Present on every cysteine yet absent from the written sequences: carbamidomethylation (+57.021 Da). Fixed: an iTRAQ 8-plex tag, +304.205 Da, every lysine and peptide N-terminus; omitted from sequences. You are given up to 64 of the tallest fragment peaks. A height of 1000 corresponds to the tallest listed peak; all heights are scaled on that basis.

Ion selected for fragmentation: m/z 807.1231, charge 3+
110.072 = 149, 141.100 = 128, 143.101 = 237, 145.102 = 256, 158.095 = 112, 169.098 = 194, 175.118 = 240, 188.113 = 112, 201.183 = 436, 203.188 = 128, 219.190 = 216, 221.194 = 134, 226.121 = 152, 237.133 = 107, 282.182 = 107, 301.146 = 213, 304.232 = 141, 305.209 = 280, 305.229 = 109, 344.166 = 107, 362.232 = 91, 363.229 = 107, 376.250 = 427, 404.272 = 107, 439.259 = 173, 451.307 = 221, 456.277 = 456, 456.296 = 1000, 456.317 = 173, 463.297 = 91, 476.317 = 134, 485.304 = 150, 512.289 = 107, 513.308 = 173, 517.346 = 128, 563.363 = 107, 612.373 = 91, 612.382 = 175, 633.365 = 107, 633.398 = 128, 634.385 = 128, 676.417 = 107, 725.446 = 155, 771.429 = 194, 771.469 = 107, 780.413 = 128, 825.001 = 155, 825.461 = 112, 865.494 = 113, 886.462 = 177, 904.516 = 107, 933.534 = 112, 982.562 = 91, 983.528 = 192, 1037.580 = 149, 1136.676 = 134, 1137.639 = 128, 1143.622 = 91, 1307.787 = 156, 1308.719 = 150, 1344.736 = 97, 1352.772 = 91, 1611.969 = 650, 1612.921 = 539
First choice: AHVIVIGATNRPN(+0.98)SIDPALR (good)
Mods: deamidation on N13 | Formula: C99[13C]7H179N32[15N]O31 | Explained intensity: 28% | Backbone bonds with an ion: 9 of 19 | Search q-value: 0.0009 | Measured neutral mass: 2418.347 Da | Residues the ladder does not order: V5-R11, S14-D16, P17-L19
Assigned peaks: 175.118 is y1, 456.296 is y4, 771.429 is y7, 886.462 is y8, 983.528 is y9, 904.516 is y17++, 376.250 is b1, 513.308 is b2, 612.373 is b3, 363.229 is b4++, 982.562 is b16++, 158.095 is y1-NH3, 439.259 is y4-NH3, 282.182 is internal PAL, 110.072 is H immonium

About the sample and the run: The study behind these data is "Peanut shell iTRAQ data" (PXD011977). Sample source (organism): Arachis hypogaea. The sample was digested using trypsin. MS/MS acquired on TripleTOF 5600.